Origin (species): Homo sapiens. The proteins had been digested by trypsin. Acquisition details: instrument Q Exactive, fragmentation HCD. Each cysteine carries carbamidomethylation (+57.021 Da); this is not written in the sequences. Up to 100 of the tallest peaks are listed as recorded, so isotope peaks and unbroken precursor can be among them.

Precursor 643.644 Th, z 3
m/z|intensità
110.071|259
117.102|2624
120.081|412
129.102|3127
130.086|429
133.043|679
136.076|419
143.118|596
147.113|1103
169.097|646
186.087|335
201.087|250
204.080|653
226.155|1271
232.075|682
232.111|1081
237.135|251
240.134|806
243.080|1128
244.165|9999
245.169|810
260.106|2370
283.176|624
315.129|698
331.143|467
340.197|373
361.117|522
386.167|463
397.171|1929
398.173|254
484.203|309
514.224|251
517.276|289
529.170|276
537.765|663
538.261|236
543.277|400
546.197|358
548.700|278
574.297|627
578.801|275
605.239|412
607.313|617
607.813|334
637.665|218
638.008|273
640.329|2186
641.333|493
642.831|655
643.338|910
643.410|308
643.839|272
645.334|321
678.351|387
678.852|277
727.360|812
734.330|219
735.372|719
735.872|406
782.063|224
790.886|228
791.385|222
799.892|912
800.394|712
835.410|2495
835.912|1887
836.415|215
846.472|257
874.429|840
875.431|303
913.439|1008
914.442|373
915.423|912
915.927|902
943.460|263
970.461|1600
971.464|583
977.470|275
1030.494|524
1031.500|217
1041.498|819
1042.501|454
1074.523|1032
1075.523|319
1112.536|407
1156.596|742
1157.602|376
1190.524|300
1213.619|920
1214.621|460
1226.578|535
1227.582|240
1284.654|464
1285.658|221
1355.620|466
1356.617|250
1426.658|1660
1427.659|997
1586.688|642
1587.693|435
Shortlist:
1. VCAENAAGPGKFSPPSDPK - almost certain
Monoisotopic mass: 1927.9098 Da
Cleavages seen: 14 of 18
From protein: Titin (TTN, Q8WZ42)
Taxon: Homo sapiens
Precursor neutral mass: 1927.910 Da
Fragment ions: 120.08: F immonium, 129.10: y1-18, 130.09: y1-17, 133.04: C(cam) immonium, 147.11: y1, 186.09: int. NA, 201.09: int. AE, 204.08: int. CA-28, 226.16: y2-18, 232.08: int. CA, 232.11: a2, 244.17: y2, 245.17: y2 13C, 260.11: b2, 283.18: int. PGK, 315.13: int. AEN, 331.14: b3, 340.20: int. GPGK, 361.12: int. CAE, 386.17: int. AENA, 397.17: int. PPSD, 398.17: int. PPSD 13C, 517.28: int. PGKFS, 543.28: y5, 578.80: y11^2, 607.31: y12^2, 607.81: y12^2 13C, 640.33: y6, 641.33: y6 13C, 678.35: y14^2, 678.85: y14^2 13C, 727.36: y7, 735.37: y15^2, 735.87: y15^2 13C, 790.89: y16-18^2, 791.39: y16-18^2 13C, 799.89: y16^2, 800.39: y16^2 13C, 835.41: y17^2, 835.91: y17^2 13C, 836.42: y17^2 13C2, 874.43: y8, 875.43: y8 13C, 915.42: y18^2, 915.93: y18^2 13C, 1156.60: y11, 1157.60: y11 13C, 1213.62: y12, 1214.62: y12 13C, 1284.65: y13, 1285.66: y13 13C